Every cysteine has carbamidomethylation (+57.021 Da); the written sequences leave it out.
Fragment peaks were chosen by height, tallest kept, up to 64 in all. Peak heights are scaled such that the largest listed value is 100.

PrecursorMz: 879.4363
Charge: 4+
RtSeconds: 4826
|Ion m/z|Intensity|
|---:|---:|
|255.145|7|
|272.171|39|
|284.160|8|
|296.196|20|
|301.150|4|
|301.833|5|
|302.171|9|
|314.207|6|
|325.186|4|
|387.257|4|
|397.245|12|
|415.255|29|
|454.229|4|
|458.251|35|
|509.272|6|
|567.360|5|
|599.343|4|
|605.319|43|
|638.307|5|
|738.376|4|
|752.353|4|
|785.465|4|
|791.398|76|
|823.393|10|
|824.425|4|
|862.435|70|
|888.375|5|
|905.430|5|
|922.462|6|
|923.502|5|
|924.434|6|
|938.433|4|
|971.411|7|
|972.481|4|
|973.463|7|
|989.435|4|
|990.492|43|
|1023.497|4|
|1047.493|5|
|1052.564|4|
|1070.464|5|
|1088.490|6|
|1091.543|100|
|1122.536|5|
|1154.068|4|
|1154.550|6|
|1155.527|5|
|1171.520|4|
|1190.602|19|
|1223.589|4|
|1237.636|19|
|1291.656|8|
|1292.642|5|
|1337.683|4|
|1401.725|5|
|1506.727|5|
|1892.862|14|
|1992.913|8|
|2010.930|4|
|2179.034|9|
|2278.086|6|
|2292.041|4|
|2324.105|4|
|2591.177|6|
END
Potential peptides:
1. LSITPSPQVENAVAENKDDSQTVTQAWFWPR 0.75
Marked peaks: 1091.543 = y8, 791.398 = y5, 862.435 = y6, 990.492 = y7, 605.319 = y4, 272.171 = y2, 458.251 = y3, 415.255 = b4, 296.196 = b3-H2O, 1190.602 = y9, 1237.636 = b12, 397.245 = b4-H2O, 302.171 = int. SIT, 2179.034 = y18, 284.160 = int. SIT-H2O, 1291.656 = y10, 973.463 = y7-NH3, 255.145 = y2-NH3, 924.434 = y15-NH3 2+, 509.272 = int. PSPQV, 1154.550 = b22-NH3 2+, 314.207 = b3, 2278.086 = y19, 301.150 = int. TQA, 1154.068 = b22-H2O 2+, 454.229 = int. PQVE, 325.186 = int. PQV, 599.343 = b6, 387.257 = a4, 1052.564 = b10

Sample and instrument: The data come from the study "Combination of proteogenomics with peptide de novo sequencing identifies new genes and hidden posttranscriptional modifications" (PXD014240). This sample is of Sordaria macrospora origin. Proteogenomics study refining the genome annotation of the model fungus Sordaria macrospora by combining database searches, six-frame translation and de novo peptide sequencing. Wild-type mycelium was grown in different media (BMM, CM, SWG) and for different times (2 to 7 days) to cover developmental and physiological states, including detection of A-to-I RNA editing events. Sample details: strain: R19027 (wild type); genotype: wild type; genome: PRJNA391581; material: mycelium; time: 7 days; medium: BMM liquid medium; method: trypsin digestion, pH 8. Digestion was done with trypsin.